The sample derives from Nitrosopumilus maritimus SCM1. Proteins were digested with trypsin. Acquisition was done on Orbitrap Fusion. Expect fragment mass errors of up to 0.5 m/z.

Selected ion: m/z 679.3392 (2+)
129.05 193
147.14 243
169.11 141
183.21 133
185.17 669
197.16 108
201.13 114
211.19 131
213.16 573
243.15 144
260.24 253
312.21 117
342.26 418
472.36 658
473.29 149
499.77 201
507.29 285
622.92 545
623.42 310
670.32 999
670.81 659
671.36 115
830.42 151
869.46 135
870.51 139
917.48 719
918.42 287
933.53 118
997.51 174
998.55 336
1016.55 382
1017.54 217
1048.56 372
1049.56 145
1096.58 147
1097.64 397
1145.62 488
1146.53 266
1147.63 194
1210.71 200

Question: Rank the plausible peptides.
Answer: {"VLEVSDENPPMK": "99%"}

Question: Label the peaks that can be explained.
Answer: 147.14: y1, 185.17: a2, 213.16: b2, 260.24: y2-H2O, 342.26: b3, 472.36: y4, 473.29: y4 13C, 499.77: y9-H2O^2+, 670.32: precursor-H2O^2+, 830.42: y7, 869.46: b8-NH3, 917.48: y8, 918.42: y8 13C, 1016.55: y9, 1017.54: y9 13C, 1145.62: y10, 1146.53: y10 13C

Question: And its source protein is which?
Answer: Uncharacterized protein (Nmar_0836, A9A5M1), residues 176 to 187.

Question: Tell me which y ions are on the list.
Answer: y1, y4, y7, y8, y9 and y10.